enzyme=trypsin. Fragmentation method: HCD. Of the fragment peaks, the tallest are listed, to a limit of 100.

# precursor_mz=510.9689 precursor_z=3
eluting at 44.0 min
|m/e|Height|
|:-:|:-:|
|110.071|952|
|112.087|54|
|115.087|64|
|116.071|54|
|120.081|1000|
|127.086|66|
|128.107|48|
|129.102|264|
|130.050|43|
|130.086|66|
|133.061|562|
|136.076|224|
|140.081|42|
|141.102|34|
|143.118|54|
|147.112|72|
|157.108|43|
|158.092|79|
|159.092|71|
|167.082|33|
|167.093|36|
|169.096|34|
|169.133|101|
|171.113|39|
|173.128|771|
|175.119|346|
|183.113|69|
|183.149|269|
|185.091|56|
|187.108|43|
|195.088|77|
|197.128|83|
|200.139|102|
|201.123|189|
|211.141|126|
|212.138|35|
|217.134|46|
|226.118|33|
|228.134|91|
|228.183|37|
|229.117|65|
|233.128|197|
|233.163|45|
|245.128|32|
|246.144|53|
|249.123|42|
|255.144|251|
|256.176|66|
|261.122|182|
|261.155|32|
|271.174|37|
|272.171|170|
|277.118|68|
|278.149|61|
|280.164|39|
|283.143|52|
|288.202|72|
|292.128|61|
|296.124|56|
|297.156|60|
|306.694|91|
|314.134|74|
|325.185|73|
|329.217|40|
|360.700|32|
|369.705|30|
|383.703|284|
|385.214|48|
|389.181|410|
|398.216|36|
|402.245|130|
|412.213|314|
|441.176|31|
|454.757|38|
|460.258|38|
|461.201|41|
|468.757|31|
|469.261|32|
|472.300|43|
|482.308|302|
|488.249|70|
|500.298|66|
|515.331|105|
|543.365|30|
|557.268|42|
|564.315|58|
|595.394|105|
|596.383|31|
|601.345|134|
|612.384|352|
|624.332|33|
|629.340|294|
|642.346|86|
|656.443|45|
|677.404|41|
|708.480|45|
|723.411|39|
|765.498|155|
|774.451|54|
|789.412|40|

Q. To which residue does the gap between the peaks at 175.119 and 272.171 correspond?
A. It works out to 97.052, which fits proline (P) (residue mass 97.053).

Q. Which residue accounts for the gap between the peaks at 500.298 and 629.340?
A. Between the peaks lies a gap of 129.042, matching glutamate (E), for which the residue mass is 129.043.

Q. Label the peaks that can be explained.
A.
175.119,y1
272.171,y2
482.308,y4
595.394,y5
708.480,y6
765.498,y7
256.176,b2
500.298,b4
629.340,b5
383.703,b6++
412.213,b7++
468.757,b8++
157.108,y1-H2O
158.092,y1-NH3
255.144,y2-NH3
120.081,b2-NH3++
228.183,a2
472.300,a4
601.345,a5
110.071,immonium H
112.087,immonium R-NH3
469.261,b8++ 13C

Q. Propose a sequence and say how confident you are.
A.
#1 RVPFEHGLLPIPR (99%)

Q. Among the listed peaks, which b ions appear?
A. b2, b4, b5, b6, b7 and b8.

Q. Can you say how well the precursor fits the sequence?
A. The theoretical m/z is 510.9683, which gives an error of +1.2 ppm.

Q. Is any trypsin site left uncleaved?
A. No cut occurred after R1, so the count is 1.